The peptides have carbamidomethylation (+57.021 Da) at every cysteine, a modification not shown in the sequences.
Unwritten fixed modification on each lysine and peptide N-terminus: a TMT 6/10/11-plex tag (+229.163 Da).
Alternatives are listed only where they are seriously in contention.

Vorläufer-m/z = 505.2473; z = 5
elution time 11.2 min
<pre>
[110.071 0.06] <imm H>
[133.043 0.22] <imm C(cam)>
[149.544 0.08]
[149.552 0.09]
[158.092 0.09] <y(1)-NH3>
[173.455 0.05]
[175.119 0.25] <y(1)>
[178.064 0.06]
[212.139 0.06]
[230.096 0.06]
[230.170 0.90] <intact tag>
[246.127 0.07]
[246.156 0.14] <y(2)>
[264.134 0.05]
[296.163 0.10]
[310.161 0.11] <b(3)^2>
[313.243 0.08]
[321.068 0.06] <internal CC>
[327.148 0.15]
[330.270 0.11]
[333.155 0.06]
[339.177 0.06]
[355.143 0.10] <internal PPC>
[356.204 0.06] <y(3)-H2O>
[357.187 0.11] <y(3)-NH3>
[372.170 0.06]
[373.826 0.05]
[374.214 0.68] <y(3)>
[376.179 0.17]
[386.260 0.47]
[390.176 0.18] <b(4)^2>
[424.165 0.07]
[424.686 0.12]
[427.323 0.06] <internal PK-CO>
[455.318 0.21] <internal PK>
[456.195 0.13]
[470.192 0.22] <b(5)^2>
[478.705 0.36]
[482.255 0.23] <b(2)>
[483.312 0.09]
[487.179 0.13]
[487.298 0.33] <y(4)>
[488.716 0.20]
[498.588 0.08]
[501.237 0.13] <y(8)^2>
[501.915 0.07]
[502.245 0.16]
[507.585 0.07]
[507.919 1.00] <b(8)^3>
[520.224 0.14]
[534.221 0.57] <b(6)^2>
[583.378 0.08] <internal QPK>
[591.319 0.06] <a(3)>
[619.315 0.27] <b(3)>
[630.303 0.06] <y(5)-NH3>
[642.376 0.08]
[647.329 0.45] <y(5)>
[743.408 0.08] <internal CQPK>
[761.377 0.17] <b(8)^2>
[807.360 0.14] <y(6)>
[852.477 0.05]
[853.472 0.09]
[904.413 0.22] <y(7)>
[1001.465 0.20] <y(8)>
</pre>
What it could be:
1) HN(+0.98)HCCQPKPPCCIQAR: 98%
Modified residues: deamidation on N2
Precursor mass error: +1.4 ppm
Cleavages seen: 13 of 15
Protein: Sperm mitochondrial-associated cysteine-rich protein (SMCP, P49901)
Protein positions: 55-70
Taxon: Homo sapiens
Precursor neutral mass: 2521.200 Da
Order not fixed by the main ion series: H1-N2, P7-K8

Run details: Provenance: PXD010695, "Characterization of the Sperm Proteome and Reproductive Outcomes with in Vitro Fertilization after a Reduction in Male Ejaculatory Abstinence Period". Species sampled: Homo sapiens. The sample: material: sperm from semen; clinical group: normal. The sample was digested using trypsin. Tandem mass spectra were obtained on Orbitrap Fusion by means of HCD fragmentation.